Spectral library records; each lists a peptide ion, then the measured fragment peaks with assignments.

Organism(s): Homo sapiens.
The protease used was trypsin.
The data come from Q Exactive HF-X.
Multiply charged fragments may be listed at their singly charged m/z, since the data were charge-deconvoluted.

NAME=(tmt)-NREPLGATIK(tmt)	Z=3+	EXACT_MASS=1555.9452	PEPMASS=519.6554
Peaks
110.071/196
136.076/70
155.082/60
175.119/104
212.103/253
230.170/384 whole tag
297.192/209
325.187/98
368.229/64
376.276/555 y1+
396.224/42
470.283/41
471.276/62
483.288/40 b2-NH3+
485.328/51
489.361/126 y2+
500.315/81 b2+
513.335/425
590.408/91 y3+
601.362/141 a3+
612.331/224 b3-NH3+
624.367/99
629.358/75 b3+
642.378/236
713.415/159
718.467/128 y5+
811.495/71
867.515/50
879.489/57 b6-NH3+
896.516/65 b6+
928.605/42 y7+
967.552/58 b7+
974.529/440
1040.604/64 a8+
1068.601/90 b8+
1384.812/49
1398.828/175
1401.834/376
1512.936/75
1556.954/999 precursor+
Conf.: secure, 99%

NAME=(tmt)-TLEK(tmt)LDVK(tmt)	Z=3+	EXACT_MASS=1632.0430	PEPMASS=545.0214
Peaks
110.071/108
136.076/78
173.150/53
175.119/98
176.159/33
188.160/37
213.382/35
230.170/426 whole tag
331.218/93 b1+
359.212/38
376.276/143 y1+
444.266/29
444.302/37 b2+
446.245/48
475.344/239 y2+
573.345/66 b3+
590.371/83 y3+
714.443/29
849.405/37
930.602/36 b4+
932.548/35
933.551/46
978.448/48
1003.594/115
1060.714/64 y5+
1087.665/208
1158.714/353 b6+
1189.755/40 y6+
1257.786/33 b7+
1275.792/34
1302.841/69 y7+
1316.799/41
1317.794/61
1320.798/50
1322.817/68
1324.810/62
1403.892/129
1457.908/93
1460.913/54
1476.928/999
Conf.: secure, 99%